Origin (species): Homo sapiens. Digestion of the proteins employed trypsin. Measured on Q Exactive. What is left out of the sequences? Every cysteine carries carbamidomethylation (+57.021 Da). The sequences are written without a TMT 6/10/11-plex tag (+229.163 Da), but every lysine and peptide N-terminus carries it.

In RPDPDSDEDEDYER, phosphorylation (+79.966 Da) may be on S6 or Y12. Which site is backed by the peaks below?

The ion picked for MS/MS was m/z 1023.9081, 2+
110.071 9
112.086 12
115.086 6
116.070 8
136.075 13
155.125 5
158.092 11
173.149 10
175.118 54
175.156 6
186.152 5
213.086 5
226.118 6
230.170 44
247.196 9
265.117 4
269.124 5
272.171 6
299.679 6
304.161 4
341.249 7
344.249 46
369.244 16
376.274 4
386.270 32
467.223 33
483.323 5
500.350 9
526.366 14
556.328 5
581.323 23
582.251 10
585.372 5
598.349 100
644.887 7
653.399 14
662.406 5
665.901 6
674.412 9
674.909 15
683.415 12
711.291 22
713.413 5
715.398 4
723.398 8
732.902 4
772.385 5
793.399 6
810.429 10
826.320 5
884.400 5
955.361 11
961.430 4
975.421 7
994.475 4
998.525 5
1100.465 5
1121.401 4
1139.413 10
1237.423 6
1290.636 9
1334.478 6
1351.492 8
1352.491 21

So it is S6: RPDPDS(+79.97)DEDEDYER. ion(s): y3 at 467.223, y5 at 711.291 and y7 at 955.361 | fits: S6 | does not fit: Y12.

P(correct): 99%
Fragment ions: b3 598.35 | y1 175.12 | tag ion 230.17 | y3 467.22 | b1 386.27 | b3-NH3 581.32 | y5 711.29 | immonium Y 136.08 | immonium R-NH3 112.09 | y7 955.36 | y1-NH3 158.09 | y9-H3PO4 1139.41 | y4 582.25 | b5 810.43 | y11-H3PO4 1351.49 | b5-NH3 793.40 | int(PD) 213.09 | b2 483.32 | y6 826.32 | b7-H3PO4 994.48 | y2 304.16